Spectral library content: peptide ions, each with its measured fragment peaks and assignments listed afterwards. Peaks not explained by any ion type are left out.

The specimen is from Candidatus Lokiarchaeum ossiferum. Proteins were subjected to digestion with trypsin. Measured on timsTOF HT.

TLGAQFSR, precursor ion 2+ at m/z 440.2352
254.151 -> 1 (b3-H2O)
272.157 -> 2 (b3)
324.659 -> 1 (y6-NH3++)
391.207 -> 1 (y3-H2O)
409.220 -> 4 (y3)
520.255 -> 3 (y4-NH3)
537.275 -> 8 (y4)
608.315 -> 9 (y5)
647.324 -> 2 (y6-H2O)
648.314 -> 1 (y6-NH3)
665.337 -> 100 (y6)
778.419 -> 5 (y7)
Probability correct: 0.99

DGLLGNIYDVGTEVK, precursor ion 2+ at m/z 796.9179
286.138 -> 56 (b3)
399.222 -> 12 (b4)
533.295 -> 45 (y5)
553.264 -> 33 (b6-NH3)
570.286 -> 23 (b6)
615.326 -> 10 (y6-NH3)
632.356 -> 15 (y6)
654.343 -> 39 (y12++)
655.376 -> 7 (a7)
666.354 -> 13 (b7-NH3)
683.374 -> 19 (b7)
747.391 -> 43 (y7)
787.907 -> 8 (parent-H2O++)
788.407 -> 9 (parent-NH3++)
910.449 -> 100 (y8)
1023.532 -> 40 (y9)
1137.580 -> 46 (y10)
1194.599 -> 70 (y11)
1195.604 -> 77 (y11 isotope)
1307.683 -> 18 (y12)
Probability correct: 0.99

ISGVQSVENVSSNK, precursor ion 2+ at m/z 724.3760
285.156 -> 10 (internal GVQ)
329.217 -> 55 (a4)
348.188 -> 10 (y3)
357.212 -> 11 (b4)
435.220 -> 51 (y4)
457.281 -> 11 (a5)
485.270 -> 12 (b5)
537.267 -> 10 (y10-H2O++)
537.766 -> 17 (y10-NH3++)
624.320 -> 9 (y12++)
648.334 -> 14 (y6)
671.382 -> 10 (b7)
715.370 -> 10 (parent-H2O++)
777.380 -> 60 (y7)
876.444 -> 28 (y8)
963.474 -> 100 (y9)
1013.545 -> 11 (b10)
1074.527 -> 9 (y10-NH3)
1091.536 -> 28 (y10)
1247.640 -> 10 (y12)
Probability correct: 0.99

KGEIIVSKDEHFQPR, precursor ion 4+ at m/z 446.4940
298.136 -> 9 (b3-NH3)
315.168 -> 10 (b3)
400.227 -> 13 (y3)
428.246 -> 27 (b4)
464.714 -> 28 (y7++)
524.313 -> 12 (b5-NH3)
528.765 -> 21 (y8++)
530.277 -> 9 (y4-NH3)
541.332 -> 24 (b5)
547.297 -> 65 (y4)
550.306 -> 14 (b10++)
572.281 -> 100 (y9++)
618.833 -> 10 (b11++)
621.808 -> 8 (y10++)
678.356 -> 15 (y11++)
684.351 -> 25 (y5)
795.396 -> 9 (y6-H2O)
813.412 -> 9 (y6)
928.437 -> 22 (y7)
Probability correct: 0.99

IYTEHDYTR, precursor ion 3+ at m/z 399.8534
410.683 -> 35 (y6++)
461.203 -> 43 (y7++)
542.736 -> 100 (y8++)
554.257 -> 94 (y4)
691.315 -> 21 (y5)
820.361 -> 22 (y6)
921.397 -> 63 (y7)
Probability correct: 0.95

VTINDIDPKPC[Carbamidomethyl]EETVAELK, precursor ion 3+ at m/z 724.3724
201.121 -> 5 (b2)
296.195 -> 8 (b3-H2O)
458.187 -> 8 (internal NDID)
543.277 -> 14 (b5)
588.286 -> 24 (y10++)
612.280 -> 4 (internal PKPC[Carbamidomethyl]E)
652.337 -> 4 (y11++)
657.658 -> 12 (y17+++)
691.349 -> 7 (y18+++)
692.348 -> 7 (y12-NH3++)
700.858 -> 100 (y12++)
718.365 -> 5 (parent-H2O+++)
718.689 -> 5 (parent-NH3+++)
758.371 -> 21 (y13++)
758.871 -> 33 (y13++ isotope)
771.383 -> 38 (b7)
814.915 -> 21 (y14++)
872.428 -> 16 (y15++)
872.931 -> 20 (y15++ isotope)
929.448 -> 48 (y16++)
929.952 -> 78 (y16++ isotope)
985.990 -> 65 (y17++)
1036.518 -> 9 (y18++)
1175.551 -> 5 (y10)
Probability correct: 0.99